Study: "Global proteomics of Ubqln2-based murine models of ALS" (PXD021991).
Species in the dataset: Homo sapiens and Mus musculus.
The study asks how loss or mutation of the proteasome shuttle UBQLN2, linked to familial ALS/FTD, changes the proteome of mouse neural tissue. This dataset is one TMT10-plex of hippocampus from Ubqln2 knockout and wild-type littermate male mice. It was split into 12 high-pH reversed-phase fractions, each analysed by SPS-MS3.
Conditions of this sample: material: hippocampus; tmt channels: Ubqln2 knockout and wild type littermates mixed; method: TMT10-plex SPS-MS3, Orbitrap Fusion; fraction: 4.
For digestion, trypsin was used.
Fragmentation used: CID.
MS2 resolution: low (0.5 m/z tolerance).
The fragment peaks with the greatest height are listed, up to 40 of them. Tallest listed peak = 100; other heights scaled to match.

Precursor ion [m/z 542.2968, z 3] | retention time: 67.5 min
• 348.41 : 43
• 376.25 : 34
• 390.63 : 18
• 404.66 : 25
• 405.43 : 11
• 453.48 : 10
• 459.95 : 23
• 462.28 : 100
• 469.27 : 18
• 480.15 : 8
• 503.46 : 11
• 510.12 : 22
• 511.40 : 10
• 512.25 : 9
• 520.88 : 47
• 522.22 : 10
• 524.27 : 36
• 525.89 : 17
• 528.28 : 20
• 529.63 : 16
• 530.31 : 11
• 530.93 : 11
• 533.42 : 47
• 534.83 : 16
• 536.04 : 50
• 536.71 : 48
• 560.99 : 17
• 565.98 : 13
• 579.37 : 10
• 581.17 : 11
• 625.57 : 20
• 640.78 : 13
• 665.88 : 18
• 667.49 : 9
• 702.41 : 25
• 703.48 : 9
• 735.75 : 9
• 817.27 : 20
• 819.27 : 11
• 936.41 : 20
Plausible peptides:
1. (tmt)-DVHNLDYYK(tmt): almost certain
Share of listed intensity explained: 42%
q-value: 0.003
Neutral mass: 1623.869 Da
Order not shown by the fragments: V2-H3
Assignments:
y1 +K(tmt): 376.25
y3 +YY: 702.41
y4 +D: 817.27
y8++: 640.78
b3 +(tmt)-DVH: 581.17
b4++ +N: 348.41
b5++ +L: 404.66
b6++ +D: 462.28
b8++ +YY: 625.57
b7-H2O++: 534.83
p-H2O+++: 536.71
y3 isotope: 703.48